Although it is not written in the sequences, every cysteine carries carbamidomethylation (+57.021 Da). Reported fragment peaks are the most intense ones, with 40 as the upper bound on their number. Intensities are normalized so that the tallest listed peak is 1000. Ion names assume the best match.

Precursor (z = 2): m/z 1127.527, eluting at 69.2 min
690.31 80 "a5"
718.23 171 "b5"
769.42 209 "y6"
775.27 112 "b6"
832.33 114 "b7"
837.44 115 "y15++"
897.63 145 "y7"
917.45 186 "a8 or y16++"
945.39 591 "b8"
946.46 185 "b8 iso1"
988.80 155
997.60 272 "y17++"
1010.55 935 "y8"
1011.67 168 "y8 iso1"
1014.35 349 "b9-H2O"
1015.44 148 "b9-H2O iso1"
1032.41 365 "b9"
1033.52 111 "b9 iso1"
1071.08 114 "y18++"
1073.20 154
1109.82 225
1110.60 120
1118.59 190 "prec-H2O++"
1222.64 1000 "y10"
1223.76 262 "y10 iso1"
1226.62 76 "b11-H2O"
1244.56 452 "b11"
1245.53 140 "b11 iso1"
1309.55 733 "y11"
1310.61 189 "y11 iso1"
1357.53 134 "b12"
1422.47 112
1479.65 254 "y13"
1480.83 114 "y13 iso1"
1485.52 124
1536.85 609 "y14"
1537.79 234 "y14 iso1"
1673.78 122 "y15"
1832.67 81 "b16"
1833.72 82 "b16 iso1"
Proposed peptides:
- IFCCHGGLSPDLQSMEQIR(+6) (0.99)
Molecular formula: C88[13C]6H150N28O30S3 | Monoisotopic mass: 2253.0436 Da | Matched intensity: 91% | Cleavages seen: 12 of 18 | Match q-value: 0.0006

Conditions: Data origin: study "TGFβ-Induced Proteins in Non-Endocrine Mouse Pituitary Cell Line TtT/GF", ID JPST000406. Species: Mus musculus. Conditions of this sample: strain: TtT/GF; material: cultured cells; silac mix: vehicle (light) and TGFβ (heavy); fraction: fraction 8. Digestion: trypsin. What were the spectra measured on? LTQ Orbitrap. Fragment masses are of low resolution, good to about 0.5 m/z.